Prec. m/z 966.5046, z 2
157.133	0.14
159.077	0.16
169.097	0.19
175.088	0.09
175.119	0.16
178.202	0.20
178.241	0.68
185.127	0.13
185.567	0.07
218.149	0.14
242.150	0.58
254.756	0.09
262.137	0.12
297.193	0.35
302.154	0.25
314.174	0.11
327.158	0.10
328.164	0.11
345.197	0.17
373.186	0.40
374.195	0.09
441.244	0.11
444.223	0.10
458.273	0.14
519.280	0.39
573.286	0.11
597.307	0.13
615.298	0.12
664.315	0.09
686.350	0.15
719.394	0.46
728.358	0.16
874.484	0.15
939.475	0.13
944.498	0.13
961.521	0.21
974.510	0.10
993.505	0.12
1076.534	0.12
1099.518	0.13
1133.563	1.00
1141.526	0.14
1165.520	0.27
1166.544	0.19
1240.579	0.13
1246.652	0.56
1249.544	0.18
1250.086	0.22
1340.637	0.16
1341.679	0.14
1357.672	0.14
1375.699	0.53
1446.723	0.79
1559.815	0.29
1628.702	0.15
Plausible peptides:
1) ALGMLAELGDEISIKEDK (very high, 99%)
Formula: C83H142N20O30S | Mass error: +1.3 ppm | Intensity explained: 53% | Order not fixed by the main ion series: A1-L2, E11-I12, S13-I14, K15-E16, D17-K18
Peak identities: 157.133: a2; 185.127: b2; 242.150: b3; 262.137: y2; 302.154: int. LGM; 345.197: a4; 373.186: b4; 519.280: y4; 686.350: b7; 719.394: y6; 944.498: y8-NH3; 961.521: y8; 1076.534: y9; 1133.563: y10; 1246.652: y11; 1357.672: y12-H2O; 1375.699: y12; 1446.723: y13; 1559.815: y14

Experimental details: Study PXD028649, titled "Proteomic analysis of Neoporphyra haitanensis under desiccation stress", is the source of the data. organism=Pyropia haitanensis. Sample details: material: thalli; treatment: desiccation to 5% relative water content. Proteolysis: trypsin. Spectra were acquired by HCD fragmentation; the instrument was Orbitrap Fusion Lumos.